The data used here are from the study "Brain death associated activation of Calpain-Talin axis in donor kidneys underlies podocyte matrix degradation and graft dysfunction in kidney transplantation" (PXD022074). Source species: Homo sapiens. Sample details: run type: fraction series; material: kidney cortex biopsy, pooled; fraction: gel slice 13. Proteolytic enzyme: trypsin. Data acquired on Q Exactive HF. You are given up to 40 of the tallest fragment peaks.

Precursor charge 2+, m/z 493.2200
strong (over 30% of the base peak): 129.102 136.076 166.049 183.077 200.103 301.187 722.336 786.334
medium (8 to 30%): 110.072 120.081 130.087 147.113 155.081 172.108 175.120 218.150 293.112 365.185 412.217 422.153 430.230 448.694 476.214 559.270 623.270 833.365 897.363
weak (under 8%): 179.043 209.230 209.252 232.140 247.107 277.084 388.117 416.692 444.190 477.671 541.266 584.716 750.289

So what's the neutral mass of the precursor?
With 1.00728 as the proton mass, (m/z − 1.00728) × 2 = 984.425 Da.

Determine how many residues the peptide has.
The peptide is 8 residues long.

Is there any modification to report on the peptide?
Yes, record oxidation on M6.

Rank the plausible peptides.
AQYEEM[Oxidation]AK
Confidence in the match: firm, 99%
Not ruled out: nothing close

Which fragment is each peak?
722.336 y6-CH4SO+, 200.103 b2+, 183.077 b2-NH3+, 129.102 y1-H2O+, 786.334 y6+, 301.187 y3-CH4SO+, 136.076 imm. Y, 623.270 y5+, 430.230 y4-CH4SO+, 147.113 y1+, 130.087 y1-NH3+, 218.150 y2+, 559.270 y5-CH4SO+, 293.112 internal YE, 365.185 y3+, 448.694 y7-H2O++, 476.214 y4-H2O+, 422.153 internal YEE, 172.108 a2+, 897.363 y7-NH3+, 277.084 internal EM[Oxidation]

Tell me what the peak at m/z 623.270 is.
The ion y5+ accounts for m/z 623.270: the last 5 residues (EEMAK), charge 1+.